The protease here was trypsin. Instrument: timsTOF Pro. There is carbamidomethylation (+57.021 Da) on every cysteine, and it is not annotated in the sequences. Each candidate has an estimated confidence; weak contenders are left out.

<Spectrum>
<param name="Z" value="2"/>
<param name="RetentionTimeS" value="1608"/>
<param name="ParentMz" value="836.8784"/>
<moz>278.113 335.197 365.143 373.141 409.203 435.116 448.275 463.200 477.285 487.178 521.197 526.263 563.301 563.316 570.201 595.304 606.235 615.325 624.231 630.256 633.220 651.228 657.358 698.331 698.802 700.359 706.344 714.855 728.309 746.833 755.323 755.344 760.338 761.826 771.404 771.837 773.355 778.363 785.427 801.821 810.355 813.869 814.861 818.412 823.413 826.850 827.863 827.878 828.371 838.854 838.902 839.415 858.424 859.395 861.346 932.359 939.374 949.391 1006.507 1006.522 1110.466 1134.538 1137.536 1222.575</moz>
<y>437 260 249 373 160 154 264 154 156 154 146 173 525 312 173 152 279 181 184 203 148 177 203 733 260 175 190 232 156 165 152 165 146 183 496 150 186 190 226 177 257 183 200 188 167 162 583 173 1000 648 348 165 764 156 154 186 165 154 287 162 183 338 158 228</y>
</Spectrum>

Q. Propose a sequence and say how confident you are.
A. {"YNSSSEFSAHDITSK": "near certain"}

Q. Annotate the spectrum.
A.
278.113	b2
335.197	y3
365.143	b3
448.275	y4
521.197	b5-H2O
563.301	y5
651.228	b6-NH3
698.331	y13++
700.359	y6
746.833	y14-NH3++
755.323	b14-NH3++
755.344	y14++
771.404	y7
827.878	prec-H2O++
828.371	prec-NH3++
858.424	y8
1110.466	b10
1134.538	y10

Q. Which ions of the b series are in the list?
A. b2, b3 and b10.

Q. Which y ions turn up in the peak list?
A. y3, y4, y5, y6, y7, y8, y10, y13 and y14.

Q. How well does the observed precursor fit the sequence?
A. Using the theoretical m/z of 836.8761, one obtains an error of +2.8 ppm.